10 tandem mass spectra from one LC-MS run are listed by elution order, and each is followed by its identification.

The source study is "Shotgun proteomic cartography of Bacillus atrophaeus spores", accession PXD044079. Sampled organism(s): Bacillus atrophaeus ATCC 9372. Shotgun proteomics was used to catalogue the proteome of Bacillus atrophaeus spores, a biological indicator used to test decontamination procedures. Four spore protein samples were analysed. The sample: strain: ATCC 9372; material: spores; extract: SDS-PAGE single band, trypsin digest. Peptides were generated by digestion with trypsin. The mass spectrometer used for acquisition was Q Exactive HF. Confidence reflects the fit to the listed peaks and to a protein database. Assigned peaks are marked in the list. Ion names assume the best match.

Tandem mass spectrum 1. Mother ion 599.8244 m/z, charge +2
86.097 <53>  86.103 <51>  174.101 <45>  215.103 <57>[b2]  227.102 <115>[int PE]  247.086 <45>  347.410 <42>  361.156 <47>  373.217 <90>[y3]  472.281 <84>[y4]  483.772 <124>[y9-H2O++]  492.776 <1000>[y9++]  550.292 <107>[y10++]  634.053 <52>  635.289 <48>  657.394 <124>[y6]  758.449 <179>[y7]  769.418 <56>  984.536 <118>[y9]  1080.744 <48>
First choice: VDPETGKVTPR - 99%

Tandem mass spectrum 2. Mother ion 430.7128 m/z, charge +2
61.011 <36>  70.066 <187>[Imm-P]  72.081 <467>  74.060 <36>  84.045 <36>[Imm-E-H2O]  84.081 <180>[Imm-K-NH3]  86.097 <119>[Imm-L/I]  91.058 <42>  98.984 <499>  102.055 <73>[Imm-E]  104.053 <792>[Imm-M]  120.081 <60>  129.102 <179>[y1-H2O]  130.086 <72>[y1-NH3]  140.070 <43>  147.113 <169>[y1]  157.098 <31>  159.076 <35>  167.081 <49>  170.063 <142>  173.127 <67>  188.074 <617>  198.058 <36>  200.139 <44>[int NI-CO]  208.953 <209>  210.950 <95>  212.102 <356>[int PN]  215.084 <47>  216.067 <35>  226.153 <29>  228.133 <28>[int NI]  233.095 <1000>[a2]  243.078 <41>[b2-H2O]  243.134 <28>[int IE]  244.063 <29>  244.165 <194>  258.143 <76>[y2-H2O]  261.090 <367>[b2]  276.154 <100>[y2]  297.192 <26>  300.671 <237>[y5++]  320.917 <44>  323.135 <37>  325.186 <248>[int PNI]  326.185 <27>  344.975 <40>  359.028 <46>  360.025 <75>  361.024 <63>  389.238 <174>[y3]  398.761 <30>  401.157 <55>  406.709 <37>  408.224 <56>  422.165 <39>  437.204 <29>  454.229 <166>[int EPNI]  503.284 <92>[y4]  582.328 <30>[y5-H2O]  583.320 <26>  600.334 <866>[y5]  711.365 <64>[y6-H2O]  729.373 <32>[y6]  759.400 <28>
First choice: MEPNIEK - 99%

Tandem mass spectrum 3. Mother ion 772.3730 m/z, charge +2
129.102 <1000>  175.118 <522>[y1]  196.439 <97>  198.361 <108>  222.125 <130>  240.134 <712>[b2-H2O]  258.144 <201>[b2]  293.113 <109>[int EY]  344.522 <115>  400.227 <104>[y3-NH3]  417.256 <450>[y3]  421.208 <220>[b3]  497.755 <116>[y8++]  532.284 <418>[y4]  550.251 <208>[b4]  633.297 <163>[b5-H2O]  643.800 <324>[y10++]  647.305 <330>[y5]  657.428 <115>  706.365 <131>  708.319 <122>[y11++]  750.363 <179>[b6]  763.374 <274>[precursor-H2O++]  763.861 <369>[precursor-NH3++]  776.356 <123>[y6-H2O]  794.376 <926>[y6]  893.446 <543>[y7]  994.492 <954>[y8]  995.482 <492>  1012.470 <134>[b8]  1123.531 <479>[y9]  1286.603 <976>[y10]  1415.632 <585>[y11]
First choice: KEYETVFDDNKR - 99%

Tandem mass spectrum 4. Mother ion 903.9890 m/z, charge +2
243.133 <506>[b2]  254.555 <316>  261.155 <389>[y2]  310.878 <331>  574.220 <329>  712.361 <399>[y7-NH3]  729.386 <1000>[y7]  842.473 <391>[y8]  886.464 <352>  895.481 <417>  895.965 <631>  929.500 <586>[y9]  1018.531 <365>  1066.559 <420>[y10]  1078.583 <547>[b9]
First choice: IELQKEHSLPAATQNK - 90%

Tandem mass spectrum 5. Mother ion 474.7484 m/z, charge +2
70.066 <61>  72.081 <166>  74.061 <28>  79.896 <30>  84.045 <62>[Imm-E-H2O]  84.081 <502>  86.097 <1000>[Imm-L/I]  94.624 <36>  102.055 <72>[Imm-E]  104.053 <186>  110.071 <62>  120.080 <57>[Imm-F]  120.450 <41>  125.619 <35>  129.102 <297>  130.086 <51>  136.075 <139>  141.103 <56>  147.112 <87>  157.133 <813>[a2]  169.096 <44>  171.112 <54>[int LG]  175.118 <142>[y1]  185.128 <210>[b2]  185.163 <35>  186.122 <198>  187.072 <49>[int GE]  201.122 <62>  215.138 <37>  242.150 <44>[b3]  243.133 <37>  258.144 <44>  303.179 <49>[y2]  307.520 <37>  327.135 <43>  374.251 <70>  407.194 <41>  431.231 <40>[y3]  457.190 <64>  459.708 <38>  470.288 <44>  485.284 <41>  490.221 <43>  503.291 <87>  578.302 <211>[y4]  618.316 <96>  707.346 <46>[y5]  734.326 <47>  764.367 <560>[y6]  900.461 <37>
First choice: ALGEFQQR - 99%

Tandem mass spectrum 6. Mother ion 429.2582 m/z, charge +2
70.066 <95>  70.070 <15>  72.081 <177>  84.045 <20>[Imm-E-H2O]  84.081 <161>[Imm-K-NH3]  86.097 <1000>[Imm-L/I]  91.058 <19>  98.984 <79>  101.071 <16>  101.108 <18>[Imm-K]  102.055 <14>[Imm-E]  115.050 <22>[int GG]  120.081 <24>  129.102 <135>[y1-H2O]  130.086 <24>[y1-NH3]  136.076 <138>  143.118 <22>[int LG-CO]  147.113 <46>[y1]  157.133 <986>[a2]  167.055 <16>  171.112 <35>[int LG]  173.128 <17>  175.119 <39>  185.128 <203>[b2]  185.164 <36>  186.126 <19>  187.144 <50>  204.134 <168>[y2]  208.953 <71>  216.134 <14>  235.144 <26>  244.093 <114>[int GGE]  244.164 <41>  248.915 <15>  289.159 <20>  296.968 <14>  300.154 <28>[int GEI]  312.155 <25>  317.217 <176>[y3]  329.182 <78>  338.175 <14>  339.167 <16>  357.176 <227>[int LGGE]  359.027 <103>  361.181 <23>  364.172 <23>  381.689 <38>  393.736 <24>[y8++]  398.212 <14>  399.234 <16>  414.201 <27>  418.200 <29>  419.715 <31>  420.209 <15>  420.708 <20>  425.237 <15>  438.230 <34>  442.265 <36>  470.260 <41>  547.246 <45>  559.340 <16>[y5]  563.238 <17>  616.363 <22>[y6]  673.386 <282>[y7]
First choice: ALGGEIIGK - 99%

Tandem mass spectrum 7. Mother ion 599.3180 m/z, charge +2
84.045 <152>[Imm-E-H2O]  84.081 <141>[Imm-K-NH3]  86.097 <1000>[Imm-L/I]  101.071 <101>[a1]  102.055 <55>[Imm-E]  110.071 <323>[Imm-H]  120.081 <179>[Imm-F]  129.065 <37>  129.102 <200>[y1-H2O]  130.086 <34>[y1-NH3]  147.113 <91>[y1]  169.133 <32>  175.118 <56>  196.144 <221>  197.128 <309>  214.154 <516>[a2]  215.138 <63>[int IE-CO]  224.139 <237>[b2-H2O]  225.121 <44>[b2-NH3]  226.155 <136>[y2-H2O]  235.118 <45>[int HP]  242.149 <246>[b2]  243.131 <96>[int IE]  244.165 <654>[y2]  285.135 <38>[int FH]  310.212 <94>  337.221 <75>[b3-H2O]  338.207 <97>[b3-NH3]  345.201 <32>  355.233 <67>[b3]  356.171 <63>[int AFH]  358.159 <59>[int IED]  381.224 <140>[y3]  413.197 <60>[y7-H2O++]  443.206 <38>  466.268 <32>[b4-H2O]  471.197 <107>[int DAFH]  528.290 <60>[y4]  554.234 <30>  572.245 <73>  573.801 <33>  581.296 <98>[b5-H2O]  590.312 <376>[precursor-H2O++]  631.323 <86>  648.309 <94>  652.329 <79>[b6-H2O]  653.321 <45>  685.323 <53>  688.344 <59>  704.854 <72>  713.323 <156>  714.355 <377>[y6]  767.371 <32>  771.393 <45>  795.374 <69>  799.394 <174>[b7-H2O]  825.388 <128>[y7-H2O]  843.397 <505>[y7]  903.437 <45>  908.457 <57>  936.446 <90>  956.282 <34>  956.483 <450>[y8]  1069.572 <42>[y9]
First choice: QLIEDAFHPK - 99%

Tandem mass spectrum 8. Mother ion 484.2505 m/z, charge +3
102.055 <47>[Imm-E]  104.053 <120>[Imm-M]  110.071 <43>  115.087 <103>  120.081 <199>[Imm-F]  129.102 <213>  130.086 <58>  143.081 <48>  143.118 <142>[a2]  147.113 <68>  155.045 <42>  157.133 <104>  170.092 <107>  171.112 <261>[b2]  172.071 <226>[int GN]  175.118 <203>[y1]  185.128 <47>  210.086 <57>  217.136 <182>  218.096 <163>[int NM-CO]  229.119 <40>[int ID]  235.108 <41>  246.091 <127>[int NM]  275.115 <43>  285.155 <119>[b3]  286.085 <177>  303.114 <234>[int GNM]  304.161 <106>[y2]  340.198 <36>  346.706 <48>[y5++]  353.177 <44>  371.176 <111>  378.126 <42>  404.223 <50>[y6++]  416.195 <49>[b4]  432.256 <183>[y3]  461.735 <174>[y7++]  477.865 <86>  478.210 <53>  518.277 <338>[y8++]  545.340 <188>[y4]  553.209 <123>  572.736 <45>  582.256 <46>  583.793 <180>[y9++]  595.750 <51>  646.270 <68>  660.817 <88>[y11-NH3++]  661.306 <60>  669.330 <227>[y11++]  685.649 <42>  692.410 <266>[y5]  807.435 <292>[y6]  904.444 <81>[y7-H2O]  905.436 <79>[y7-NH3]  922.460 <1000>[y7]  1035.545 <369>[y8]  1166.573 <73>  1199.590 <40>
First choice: LGNMIDDFLKER - 99%

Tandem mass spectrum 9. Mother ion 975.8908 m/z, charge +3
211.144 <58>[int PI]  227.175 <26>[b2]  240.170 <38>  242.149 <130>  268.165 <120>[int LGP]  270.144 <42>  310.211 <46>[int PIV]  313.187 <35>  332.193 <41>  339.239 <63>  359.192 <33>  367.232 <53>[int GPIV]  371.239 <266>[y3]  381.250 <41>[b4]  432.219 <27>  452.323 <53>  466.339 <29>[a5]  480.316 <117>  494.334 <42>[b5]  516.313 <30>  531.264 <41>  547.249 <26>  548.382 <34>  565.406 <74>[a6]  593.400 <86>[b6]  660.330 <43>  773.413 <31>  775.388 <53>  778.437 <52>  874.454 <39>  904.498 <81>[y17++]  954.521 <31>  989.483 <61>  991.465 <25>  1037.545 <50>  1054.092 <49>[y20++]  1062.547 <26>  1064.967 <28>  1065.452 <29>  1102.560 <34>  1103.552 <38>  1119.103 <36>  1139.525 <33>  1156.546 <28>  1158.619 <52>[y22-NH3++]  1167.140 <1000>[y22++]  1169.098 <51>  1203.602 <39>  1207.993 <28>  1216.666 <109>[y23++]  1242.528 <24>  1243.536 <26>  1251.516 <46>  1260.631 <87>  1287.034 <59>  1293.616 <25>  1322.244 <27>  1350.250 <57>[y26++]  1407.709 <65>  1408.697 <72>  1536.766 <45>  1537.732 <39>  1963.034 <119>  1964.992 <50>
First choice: LLGPIVPETVVPNGSRVPGTPFVLDPVR - 90%

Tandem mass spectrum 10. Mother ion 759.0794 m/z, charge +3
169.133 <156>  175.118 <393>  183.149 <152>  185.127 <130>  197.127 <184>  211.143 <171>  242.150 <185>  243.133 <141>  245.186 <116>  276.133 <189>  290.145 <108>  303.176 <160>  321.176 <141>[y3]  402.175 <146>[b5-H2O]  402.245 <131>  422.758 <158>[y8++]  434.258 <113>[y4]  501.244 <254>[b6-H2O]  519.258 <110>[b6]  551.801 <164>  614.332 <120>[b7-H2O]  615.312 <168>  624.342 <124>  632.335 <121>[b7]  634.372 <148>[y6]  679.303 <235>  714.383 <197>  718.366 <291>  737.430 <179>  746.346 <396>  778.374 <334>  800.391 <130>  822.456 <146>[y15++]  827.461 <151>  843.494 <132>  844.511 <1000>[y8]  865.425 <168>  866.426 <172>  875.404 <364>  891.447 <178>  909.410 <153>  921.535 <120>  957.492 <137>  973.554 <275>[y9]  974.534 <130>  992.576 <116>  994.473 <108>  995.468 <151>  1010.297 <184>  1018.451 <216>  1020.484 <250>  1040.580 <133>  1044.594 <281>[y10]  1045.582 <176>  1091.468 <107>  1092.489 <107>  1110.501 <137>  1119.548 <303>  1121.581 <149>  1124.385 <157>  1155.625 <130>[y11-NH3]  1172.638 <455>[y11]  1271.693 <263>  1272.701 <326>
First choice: GGGTFVLPVFQQAEPLSLLSSK - 90%